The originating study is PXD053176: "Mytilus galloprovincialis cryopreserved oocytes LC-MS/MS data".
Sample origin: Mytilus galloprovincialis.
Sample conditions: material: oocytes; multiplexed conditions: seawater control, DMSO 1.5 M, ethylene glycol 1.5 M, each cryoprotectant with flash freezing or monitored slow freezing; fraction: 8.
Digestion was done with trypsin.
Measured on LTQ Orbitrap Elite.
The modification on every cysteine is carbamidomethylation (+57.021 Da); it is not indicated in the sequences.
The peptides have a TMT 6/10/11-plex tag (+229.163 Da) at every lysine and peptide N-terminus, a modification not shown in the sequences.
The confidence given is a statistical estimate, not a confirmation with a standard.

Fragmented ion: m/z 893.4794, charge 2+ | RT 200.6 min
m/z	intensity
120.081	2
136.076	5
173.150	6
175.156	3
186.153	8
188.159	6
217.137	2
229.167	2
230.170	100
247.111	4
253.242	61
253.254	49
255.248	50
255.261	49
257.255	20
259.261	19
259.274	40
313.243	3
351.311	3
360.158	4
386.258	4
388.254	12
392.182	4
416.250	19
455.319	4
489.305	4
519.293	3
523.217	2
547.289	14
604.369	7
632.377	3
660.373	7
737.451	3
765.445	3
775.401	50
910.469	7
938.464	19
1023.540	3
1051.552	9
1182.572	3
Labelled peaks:
y(2)+ +PM: 247.111
y(3)+ +K: 604.369
b(1)+ +W: 416.250
b(2)+ +M: 547.289
b(3)+ +L: 660.373
b(4)+ +D: 775.401
b(5)+ +Y: 938.464
b(6)+ +L: 1051.552
a(1)+: 388.254
a(2)+: 519.293
a(3)+: 632.377
a(5)+: 910.469
internal-MLD: 360.158
internal-LDY: 392.182
imm. Y: 136.076
cleaved tag: 230.170
Top hit: WMLDYLMKPM
Assignment confidence: confident
PTMs: only the fixed ones | Chemical formula: C78[13C]8H134N14[15N]2O18S3 | Precursor error: +0.5 ppm | Explained intensity: 43% | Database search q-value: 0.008 | Protein: Vitellogenin (MGAL_10B083961, A0A8B6F3S5) | Location: 107-116